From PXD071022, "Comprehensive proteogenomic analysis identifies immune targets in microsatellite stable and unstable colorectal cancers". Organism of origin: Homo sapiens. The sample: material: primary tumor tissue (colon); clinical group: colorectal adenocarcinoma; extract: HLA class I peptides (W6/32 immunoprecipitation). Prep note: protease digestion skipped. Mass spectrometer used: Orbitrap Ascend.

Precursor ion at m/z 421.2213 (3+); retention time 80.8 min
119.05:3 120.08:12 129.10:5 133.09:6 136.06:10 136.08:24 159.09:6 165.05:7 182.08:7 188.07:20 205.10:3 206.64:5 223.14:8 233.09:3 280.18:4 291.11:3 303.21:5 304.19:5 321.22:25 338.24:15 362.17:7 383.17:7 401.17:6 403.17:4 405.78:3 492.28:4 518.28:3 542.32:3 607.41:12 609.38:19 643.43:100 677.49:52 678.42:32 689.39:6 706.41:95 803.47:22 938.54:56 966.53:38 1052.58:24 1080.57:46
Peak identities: y1 +Y at 182.08, b3 2+ +RVR at 206.64, b4 2+ +F at 280.18, b5 +F at 706.41, b6 +P at 803.47, b7 +Y at 966.53, b8 +N at 1080.57, b2-NH3 2+ at 120.08, b4-NH3 at 542.32, b5-NH3 at 689.39, a5 at 678.42, a7 at 938.54, a8 at 1052.58, Y immonium at 136.08
ID: RVRFFPYNY
How sure: near certain
Monoisotopic mass: 1260.6404 Da
Precursor mass error: +1.3 ppm
Share of listed intensity explained: 52%
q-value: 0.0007
Protein: PDZ domain-containing protein 11 (PDZD11, Q5EBL8)
Position in protein: 123-131
Species: Homo sapiens
Order not shown by the fragments: R1-R3